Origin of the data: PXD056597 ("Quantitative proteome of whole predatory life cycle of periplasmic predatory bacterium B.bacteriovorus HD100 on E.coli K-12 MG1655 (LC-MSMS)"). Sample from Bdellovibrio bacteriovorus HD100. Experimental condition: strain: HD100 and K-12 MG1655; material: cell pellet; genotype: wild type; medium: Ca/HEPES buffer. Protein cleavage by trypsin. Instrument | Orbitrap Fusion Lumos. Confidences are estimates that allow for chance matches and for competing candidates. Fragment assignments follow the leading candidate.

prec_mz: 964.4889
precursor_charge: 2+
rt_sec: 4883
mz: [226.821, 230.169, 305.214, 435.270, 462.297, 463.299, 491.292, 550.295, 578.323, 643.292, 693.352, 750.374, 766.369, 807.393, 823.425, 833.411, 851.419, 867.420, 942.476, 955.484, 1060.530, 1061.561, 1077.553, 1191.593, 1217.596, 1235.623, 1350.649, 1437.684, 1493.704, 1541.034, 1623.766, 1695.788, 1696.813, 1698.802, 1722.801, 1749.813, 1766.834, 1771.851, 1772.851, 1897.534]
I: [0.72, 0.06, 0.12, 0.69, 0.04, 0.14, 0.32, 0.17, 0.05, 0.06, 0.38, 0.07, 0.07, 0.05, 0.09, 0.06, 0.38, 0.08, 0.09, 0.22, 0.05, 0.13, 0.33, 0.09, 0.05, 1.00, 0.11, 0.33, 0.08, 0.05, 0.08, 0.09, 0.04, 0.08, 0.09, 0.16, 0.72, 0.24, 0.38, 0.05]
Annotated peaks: 305.214 cleaved tag, 435.270 y3, 463.299 a1, 491.292 b1, 550.295 y4, 578.323 b2, 643.292 internal PLTSED, 693.352 b3, 750.374 b4, 766.369 y6, 823.425 a5, 833.411 b5-H2O, 851.419 b5, 867.420 y7, 955.484 precursor-H2O++, 1060.530 y9-NH3, 1061.561 b7, 1077.553 y9, 1235.623 y11, 1350.649 y12, 1437.684 y13, 1493.704 b11
Candidate sequences:
- [+304.2071]-WSDGTPLTSEDFLR (0.99)
Formula: C80[13C]7H131N19[15N]2O28 | Theoretical neutral mass: 1926.9648 Da | Precursor mass error: -0.8 ppm | Matched intensity: 61% | Protein match: ABC-type dipeptide/oligopeptide/nickel transport systems (oppA, Q6MLN5) | Position in protein: 89-102 | Taxon: Bdellovibrio bacteriovorus | Observed mass: 1926.963 Da